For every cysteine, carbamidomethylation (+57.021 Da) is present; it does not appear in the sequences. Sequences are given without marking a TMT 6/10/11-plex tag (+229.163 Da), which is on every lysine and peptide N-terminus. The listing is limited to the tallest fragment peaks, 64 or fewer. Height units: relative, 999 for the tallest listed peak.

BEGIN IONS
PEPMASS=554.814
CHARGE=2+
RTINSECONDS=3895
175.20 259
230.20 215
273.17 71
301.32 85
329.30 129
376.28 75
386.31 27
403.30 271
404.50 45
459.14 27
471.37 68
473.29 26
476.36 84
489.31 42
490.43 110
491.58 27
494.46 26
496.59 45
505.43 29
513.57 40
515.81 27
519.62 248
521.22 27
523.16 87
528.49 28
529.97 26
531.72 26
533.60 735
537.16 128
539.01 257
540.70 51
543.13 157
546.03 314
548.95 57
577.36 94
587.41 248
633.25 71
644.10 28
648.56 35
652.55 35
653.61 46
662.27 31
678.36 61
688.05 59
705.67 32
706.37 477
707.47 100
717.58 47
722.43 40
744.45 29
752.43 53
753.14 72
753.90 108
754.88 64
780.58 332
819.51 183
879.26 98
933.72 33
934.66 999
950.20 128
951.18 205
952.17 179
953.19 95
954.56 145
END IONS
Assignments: 175.20 -> y1; 273.17 -> y2-NH3; 301.32 -> a1; 329.30 -> b1; 386.31 -> y3-NH3; 403.30 -> y3; 404.50 -> y3+i; 476.36 -> b2; 546.03 -> precursor-H2O(2+); 577.36 -> b3; 706.37 -> b4; 707.47 -> b4+i; 780.58 -> y6; 819.51 -> b5; 934.66 -> b6
Assignment: VFTEIDR
Assignment confidence: high
Also possible: none found
Molecular formula: C47[13C]4H82N11[15N]O15
Calculated monoisotopic mass: 1107.6127 Da
Share of listed intensity explained: 43%
Cleavages seen: 6 of 6
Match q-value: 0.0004
Protein: Conserved oligomeric Golgi complex subunit 7 (COG7, P83436)
Order not fixed by the main ion series: none

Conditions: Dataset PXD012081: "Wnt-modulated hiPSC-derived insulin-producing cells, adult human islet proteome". Sample species: Homo sapiens. Sample conditions: run type: fraction series; material: hiPSC-derived pancreatic endocrine cells and adult pancreatic islets (mixed in TMT pool); extract: basic pH reversed-phase peptide fraction. Protease used: trypsin. Instrument = Orbitrap Fusion; fragmentation = CID. The fragment scans are low resolution (about ±0.5 m/z).